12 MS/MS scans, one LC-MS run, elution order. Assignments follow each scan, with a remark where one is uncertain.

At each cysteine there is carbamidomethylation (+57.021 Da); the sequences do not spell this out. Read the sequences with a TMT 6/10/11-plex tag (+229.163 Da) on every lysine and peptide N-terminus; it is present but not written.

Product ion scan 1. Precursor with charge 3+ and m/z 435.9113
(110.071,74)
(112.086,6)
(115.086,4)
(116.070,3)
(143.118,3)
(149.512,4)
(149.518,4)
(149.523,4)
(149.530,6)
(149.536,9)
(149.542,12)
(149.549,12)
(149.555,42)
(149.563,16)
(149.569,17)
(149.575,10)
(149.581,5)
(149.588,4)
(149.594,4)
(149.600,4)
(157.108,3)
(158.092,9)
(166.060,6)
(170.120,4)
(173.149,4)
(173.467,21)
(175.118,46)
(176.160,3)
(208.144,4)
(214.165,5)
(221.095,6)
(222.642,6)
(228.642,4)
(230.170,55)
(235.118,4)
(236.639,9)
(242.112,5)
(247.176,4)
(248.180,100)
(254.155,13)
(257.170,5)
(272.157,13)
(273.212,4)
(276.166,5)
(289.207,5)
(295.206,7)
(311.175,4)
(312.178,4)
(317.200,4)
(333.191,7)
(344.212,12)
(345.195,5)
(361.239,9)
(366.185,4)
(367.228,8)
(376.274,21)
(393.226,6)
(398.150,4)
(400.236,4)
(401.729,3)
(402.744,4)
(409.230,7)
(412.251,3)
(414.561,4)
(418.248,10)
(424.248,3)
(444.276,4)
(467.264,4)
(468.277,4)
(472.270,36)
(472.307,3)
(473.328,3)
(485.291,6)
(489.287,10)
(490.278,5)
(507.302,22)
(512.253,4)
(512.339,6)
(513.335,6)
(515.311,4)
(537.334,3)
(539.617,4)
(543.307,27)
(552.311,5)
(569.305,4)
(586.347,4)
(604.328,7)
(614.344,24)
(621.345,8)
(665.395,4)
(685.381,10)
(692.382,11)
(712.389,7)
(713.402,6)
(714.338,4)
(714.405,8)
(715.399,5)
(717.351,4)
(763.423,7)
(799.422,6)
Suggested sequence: unknown

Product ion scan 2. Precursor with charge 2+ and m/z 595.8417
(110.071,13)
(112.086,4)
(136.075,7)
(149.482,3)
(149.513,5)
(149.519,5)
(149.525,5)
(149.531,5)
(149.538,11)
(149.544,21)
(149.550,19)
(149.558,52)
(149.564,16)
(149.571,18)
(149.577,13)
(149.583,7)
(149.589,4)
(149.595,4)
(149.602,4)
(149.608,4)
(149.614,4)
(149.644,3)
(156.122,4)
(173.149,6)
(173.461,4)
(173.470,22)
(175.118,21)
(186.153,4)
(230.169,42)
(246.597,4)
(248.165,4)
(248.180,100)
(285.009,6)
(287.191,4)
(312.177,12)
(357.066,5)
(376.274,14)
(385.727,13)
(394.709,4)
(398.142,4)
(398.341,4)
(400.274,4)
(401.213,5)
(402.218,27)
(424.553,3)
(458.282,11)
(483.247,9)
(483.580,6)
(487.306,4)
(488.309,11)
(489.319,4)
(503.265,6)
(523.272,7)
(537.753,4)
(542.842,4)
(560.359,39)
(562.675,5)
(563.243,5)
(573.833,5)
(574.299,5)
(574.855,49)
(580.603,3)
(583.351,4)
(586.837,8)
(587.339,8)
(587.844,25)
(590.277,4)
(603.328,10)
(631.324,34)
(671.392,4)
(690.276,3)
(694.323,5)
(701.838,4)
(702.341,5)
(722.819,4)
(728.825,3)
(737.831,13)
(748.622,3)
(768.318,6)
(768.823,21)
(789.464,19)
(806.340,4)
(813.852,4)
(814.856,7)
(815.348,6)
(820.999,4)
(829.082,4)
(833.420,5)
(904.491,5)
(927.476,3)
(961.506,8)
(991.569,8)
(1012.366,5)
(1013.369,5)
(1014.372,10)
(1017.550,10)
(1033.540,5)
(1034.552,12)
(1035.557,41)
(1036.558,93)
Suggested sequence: GDTQPSK [0.35]; or something else [0.65]
Fragment assignments: cleaved tag (230.17) | b1 (287.19) | y1 (376.27) | b2 (402.22) | b3 (503.27) | y3 (560.36) | precursor-H2O²⁺ (586.84) | precursor-H2O²⁺+i (587.34) | a4 (603.33) | b4 (631.32) | y4-NH3 (671.39) | y5 (789.46) | y6 (904.49)

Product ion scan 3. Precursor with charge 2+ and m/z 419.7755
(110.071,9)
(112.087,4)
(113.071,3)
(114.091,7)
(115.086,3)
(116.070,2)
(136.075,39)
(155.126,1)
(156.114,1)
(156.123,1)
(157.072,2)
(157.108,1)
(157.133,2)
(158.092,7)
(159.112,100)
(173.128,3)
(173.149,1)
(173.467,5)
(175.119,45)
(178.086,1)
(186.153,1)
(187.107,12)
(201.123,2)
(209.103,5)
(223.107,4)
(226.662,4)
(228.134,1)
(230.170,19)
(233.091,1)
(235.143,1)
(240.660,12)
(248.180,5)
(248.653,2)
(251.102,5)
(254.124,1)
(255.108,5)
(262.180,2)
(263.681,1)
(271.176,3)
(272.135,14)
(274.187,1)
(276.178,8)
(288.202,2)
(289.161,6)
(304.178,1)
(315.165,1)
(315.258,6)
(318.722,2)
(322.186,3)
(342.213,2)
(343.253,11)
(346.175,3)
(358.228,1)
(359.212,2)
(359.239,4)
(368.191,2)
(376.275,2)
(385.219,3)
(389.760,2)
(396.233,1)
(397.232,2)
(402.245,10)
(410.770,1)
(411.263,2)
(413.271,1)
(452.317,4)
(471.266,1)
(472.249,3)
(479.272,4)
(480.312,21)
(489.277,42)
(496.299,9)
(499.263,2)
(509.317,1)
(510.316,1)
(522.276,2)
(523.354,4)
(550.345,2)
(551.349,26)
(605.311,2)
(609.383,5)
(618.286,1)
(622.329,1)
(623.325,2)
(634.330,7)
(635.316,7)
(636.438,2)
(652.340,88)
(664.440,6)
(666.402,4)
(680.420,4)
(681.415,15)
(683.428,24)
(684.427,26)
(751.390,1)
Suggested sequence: no confident match

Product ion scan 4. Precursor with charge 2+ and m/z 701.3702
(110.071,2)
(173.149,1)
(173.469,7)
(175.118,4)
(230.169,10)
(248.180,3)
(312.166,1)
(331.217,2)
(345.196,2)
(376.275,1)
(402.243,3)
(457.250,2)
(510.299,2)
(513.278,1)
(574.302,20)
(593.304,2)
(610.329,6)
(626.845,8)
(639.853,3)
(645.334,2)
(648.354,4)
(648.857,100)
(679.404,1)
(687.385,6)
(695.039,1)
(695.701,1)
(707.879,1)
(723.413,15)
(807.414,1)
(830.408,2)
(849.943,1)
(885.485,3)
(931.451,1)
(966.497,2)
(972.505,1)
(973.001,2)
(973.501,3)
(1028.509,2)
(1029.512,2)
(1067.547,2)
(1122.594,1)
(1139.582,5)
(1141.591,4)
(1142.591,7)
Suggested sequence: no peptide assigned

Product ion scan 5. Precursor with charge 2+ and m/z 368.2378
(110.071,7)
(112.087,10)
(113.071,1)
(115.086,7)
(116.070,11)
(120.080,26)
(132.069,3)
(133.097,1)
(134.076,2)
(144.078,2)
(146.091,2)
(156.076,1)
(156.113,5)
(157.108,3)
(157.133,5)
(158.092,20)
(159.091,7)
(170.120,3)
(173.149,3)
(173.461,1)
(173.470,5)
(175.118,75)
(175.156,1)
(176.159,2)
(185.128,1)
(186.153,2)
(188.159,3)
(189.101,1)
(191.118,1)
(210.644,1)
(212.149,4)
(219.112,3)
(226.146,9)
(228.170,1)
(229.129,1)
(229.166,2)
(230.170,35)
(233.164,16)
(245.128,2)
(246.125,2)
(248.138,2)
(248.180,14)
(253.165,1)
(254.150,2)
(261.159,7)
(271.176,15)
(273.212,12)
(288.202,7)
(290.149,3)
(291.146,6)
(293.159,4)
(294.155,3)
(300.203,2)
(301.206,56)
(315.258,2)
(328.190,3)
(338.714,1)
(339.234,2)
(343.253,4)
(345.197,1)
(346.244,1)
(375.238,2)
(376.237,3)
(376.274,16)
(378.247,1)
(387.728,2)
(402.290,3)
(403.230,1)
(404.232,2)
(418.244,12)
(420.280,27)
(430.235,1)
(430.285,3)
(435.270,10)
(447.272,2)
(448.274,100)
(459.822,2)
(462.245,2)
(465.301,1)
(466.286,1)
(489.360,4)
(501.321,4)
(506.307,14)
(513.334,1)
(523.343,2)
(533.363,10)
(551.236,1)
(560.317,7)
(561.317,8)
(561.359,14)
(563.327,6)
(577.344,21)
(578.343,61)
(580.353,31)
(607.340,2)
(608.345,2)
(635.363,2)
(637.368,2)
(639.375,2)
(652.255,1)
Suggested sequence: no reliable match

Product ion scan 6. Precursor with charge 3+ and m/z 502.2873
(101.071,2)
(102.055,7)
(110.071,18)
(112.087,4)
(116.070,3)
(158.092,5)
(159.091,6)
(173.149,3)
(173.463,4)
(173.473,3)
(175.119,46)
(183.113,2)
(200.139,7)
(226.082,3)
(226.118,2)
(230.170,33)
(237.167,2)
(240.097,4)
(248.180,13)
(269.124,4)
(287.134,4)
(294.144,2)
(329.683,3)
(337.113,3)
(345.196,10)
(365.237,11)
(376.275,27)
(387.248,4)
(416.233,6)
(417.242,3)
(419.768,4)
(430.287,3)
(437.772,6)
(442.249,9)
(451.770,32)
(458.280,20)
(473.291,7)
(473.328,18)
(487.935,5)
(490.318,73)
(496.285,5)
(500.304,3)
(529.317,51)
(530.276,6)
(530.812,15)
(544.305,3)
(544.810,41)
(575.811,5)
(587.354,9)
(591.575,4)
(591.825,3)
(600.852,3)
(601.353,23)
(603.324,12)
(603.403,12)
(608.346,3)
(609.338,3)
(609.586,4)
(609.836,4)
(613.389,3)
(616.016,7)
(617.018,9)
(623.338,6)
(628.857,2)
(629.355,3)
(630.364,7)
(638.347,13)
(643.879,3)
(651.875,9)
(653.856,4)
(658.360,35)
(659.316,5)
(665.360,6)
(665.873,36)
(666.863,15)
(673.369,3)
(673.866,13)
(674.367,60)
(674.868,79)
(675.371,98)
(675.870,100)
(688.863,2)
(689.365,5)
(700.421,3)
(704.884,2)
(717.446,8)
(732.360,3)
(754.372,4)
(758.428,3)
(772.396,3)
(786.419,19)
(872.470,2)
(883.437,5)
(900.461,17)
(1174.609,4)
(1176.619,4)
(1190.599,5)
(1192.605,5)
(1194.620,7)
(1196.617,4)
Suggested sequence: GEKEWIER [0.95]
Calculated monoisotopic mass: 1503.8451 Da
Fragment assignments: imm. E (102.06) | imm. R-NH3 (112.09) | y1-NH3 (158.09) | imm. W (159.09) | y1 (175.12) | cleaved tag (230.17) | y2-NH3 (287.13) | b3²⁺ (387.25) | b2 (416.23) | y3 (417.24) | b4²⁺ (451.77) | precursor-H2O³⁺ (496.29) | b5²⁺ (544.81) | b6²⁺ (601.35) | y4 (603.32) | y7²⁺ (609.84) | b7²⁺ (665.87) | y5 (732.36)

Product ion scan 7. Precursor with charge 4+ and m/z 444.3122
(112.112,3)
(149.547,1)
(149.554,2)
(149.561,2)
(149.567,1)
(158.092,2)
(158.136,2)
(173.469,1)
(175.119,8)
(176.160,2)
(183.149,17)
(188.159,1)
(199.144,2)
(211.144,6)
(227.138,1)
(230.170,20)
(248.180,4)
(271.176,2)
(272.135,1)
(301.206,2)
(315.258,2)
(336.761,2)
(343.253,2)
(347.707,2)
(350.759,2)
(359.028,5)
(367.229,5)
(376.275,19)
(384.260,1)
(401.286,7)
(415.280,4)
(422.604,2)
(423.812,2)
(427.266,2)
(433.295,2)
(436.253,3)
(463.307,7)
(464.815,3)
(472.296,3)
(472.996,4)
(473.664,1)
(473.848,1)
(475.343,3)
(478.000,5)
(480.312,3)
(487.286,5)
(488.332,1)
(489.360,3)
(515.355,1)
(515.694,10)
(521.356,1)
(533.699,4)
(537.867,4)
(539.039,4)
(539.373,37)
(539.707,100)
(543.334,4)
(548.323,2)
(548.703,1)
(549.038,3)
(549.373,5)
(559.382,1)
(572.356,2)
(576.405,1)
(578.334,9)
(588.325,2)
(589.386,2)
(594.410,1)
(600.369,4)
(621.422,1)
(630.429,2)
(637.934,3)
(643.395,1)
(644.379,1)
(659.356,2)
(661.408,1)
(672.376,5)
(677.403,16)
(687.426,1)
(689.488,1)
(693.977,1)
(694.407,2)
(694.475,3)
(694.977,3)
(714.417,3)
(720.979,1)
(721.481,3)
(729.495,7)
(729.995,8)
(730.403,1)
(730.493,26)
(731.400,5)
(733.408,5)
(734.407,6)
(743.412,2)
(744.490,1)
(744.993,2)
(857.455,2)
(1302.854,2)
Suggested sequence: no confident match

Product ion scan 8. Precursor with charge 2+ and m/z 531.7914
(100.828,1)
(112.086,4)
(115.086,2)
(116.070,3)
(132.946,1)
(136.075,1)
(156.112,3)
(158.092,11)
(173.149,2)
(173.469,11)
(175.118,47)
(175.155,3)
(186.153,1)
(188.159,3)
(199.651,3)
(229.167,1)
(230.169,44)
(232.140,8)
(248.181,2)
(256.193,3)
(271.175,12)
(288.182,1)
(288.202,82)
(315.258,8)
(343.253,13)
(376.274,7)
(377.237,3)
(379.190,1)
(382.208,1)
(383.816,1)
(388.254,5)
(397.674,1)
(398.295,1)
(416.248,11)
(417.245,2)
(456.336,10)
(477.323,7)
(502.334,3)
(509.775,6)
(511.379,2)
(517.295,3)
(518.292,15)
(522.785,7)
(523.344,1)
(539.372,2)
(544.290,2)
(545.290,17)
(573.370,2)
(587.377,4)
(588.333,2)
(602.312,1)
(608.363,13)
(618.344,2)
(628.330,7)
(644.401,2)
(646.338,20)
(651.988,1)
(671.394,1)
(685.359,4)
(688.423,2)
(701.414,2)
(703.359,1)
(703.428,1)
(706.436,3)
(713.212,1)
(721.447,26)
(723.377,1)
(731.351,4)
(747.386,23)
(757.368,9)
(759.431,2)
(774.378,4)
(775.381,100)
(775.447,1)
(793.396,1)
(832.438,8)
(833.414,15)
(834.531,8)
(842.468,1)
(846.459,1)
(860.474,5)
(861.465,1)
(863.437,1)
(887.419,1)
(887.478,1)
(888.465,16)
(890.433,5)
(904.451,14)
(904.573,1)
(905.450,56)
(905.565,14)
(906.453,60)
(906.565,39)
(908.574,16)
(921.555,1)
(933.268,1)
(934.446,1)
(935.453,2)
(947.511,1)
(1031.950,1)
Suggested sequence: no reliable match

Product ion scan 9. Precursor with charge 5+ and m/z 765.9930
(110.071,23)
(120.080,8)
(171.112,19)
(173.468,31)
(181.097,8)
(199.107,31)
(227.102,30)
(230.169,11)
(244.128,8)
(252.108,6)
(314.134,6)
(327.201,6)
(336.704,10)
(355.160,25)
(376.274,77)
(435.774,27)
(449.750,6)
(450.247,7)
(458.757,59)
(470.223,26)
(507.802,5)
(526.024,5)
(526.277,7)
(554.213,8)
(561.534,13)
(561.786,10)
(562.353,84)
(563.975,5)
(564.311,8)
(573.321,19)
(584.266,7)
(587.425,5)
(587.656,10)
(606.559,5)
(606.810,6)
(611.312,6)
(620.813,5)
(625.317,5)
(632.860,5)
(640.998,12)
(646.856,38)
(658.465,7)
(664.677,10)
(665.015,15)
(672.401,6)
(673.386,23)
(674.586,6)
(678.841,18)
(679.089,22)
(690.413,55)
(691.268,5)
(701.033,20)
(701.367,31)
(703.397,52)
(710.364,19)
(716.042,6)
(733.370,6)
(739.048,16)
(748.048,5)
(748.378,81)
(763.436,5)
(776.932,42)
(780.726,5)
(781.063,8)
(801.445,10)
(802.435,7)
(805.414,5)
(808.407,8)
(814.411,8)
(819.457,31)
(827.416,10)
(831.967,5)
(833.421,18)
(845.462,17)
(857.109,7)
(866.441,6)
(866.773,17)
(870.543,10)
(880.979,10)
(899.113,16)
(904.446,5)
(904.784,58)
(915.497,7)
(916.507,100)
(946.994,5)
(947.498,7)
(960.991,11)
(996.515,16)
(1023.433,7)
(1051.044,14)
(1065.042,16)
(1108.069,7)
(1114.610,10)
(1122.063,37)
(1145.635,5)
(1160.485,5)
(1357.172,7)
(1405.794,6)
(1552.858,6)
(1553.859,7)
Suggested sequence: no peptide assigned

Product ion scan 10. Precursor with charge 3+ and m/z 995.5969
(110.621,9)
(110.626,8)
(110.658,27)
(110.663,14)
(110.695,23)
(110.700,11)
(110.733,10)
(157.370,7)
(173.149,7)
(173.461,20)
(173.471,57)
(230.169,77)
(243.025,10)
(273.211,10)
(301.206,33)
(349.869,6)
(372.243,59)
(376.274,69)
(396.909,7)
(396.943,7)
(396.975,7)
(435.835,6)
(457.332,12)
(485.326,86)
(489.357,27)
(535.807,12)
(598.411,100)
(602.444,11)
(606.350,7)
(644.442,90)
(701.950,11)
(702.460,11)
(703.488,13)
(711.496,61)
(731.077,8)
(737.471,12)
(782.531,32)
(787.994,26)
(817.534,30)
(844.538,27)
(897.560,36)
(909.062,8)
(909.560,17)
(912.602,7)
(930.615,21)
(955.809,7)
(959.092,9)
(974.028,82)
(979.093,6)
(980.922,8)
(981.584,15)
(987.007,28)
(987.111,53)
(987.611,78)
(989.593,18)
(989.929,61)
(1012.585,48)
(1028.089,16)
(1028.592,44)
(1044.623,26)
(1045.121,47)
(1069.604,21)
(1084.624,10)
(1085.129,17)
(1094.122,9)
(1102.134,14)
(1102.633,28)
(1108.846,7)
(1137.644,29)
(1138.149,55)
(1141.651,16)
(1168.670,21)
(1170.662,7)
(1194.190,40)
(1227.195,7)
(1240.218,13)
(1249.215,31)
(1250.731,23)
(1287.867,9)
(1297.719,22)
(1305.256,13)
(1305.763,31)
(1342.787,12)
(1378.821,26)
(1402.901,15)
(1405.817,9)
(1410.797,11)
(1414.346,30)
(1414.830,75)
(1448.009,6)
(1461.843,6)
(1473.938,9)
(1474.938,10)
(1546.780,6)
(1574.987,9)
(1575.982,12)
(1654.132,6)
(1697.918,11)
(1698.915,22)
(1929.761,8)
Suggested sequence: no confident match

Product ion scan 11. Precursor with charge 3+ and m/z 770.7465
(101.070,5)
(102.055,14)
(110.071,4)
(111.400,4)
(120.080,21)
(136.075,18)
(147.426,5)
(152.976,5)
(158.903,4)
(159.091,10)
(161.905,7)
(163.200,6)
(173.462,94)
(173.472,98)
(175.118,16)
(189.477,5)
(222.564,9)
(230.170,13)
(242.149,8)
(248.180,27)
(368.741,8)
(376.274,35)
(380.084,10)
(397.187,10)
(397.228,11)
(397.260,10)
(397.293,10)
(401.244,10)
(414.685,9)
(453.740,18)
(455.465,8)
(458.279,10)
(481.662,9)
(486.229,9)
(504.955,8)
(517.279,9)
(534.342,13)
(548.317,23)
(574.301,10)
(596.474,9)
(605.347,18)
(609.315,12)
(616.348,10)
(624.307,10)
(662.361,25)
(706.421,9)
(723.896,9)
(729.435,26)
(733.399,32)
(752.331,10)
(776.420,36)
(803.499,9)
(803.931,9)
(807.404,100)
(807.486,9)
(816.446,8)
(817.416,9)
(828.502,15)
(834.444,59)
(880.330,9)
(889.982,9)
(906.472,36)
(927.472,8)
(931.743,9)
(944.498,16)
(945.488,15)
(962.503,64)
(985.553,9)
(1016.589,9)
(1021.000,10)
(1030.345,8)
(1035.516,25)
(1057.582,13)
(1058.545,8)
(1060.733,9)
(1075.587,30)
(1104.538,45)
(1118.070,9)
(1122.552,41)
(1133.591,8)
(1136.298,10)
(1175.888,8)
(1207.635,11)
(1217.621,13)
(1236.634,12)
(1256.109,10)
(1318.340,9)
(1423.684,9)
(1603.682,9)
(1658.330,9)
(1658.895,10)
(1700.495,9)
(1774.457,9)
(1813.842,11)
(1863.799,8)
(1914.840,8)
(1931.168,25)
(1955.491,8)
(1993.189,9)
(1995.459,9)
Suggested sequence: DLFSDVESLIQTANPYIR [0.90]
Calculated monoisotopic mass: 2309.2106 Da
Fragment assignments: imm. Q (101.07) | imm. E (102.06) | imm. F (120.08) | imm. Y (136.08) | y1 (175.12) | cleaved tag (230.17) | b2 (458.28) | y4 (548.32) | b3 (605.35) | y5 (662.36) | y6 (733.40) | b5 (807.40) | y7-NH3 (817.42) | y7 (834.44) | b6 (906.47) | y8-H2O (944.50) | y8 (962.50) | b7 (1035.52) | y9-H2O (1057.58) | y9 (1075.59) | b8-H2O (1104.54) | b8 (1122.55) | b9-H2O (1217.62)

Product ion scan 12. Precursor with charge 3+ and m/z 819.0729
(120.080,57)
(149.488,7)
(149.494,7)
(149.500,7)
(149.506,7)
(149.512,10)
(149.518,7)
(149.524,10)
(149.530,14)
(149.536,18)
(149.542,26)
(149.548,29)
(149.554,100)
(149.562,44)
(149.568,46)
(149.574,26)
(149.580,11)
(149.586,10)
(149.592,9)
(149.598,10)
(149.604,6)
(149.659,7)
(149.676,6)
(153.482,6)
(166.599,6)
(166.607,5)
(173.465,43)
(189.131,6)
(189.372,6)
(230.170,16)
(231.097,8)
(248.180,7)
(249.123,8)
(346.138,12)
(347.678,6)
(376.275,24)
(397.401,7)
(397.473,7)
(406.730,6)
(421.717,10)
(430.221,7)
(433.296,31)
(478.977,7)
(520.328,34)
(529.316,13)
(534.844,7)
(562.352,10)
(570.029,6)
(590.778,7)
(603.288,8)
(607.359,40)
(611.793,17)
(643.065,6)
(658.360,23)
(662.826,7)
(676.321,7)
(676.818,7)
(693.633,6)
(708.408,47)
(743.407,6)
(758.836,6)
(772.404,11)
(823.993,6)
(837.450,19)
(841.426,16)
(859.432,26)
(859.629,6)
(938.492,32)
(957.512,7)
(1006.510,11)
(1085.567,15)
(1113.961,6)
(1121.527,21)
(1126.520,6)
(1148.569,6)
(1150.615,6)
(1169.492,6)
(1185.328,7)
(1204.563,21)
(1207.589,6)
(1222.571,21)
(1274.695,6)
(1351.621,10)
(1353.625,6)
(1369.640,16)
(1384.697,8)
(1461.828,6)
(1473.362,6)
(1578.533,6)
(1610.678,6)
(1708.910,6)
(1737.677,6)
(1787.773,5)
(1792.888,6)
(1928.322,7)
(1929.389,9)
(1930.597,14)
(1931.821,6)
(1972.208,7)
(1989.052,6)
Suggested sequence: unknown
Seems to contain ions of: DIAEGGSFDTFFTETSSGK (3+), giving y1 (376.28) | y2 (433.30) | y3 (520.33) | b3 (529.32) | y4 (607.36) | b4 (658.36) | y5 (708.41) | b6 (772.40) | y6 (837.45) | b7 (859.43) | b8 (1006.51) | y8 (1085.57) | b9 (1121.53) | b11 (1369.64)

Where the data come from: The biological material was derived from Thermochaetoides thermophila. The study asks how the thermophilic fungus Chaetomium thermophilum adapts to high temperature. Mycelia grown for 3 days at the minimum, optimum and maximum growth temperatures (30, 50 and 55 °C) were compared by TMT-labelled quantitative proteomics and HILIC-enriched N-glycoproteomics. Conditions of this sample: strain: CGMCC 3.17990; material: mycelium; medium: CCM medium; time: 3 days growth; temperature: 30, 50 and 55 °C mixed in one TMT set; fraction: 11. The proteins underwent trypsin digestion. Fragmentation: HCD; instrument: Q Exactive Plus.